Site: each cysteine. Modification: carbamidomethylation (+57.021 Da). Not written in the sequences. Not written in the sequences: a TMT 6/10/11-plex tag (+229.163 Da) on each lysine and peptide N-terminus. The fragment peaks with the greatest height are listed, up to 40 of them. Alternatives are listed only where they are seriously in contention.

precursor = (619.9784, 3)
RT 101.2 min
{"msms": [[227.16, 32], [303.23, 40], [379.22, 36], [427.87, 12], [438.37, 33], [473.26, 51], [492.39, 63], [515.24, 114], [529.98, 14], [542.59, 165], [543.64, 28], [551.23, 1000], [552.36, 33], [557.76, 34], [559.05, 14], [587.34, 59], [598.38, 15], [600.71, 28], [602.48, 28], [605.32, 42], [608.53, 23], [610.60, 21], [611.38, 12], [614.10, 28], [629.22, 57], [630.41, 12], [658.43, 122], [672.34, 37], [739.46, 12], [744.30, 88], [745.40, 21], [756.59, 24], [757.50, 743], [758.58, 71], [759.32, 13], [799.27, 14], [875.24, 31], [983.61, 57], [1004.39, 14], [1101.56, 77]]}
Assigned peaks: {"303.23": "y(2)+", "515.24": "y(4)+", "629.22": "y(5)+", "744.30": "y(6)+", "438.37": "y(7)++", "1004.39": "y(8)+", "1101.56": "y(9)+", "551.23": "y(9)++", "600.71": "y(10)++", "658.43": "b(4)+", "757.50": "b(5)+", "983.61": "b(7)+", "492.39": "b(7)++", "557.76": "b(8)++", "672.34": "b(10)++", "542.59": "y(9)-H2O++ or y(9)-NH3++", "614.10": "p-H2O+++", "630.41": "y(5)+ isotope", "745.40": "y(6)+ isotope", "758.58": "b(5)+ isotope"}
Peptide candidates:
1. VLSEVPEMDNPDQR: near certain, 99%
PTMs: only the fixed ones | Bond coverage: 8 of 13 | Taxon: Paratrimastix pyriformis | Order not shown by the fragments: V1-E4, P11-D12, Q13-R14

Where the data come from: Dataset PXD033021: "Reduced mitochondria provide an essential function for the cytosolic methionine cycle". This one is from Paratrimastix pyriformis. Experimental condition: material: cells; tmt channels: differential centrifugation subcellular fractions (LOPIT). The protease used was trypsin. MS/MS on Orbitrap Fusion, fragmentation by CID. Expect fragment mass errors of up to 0.5 m/z.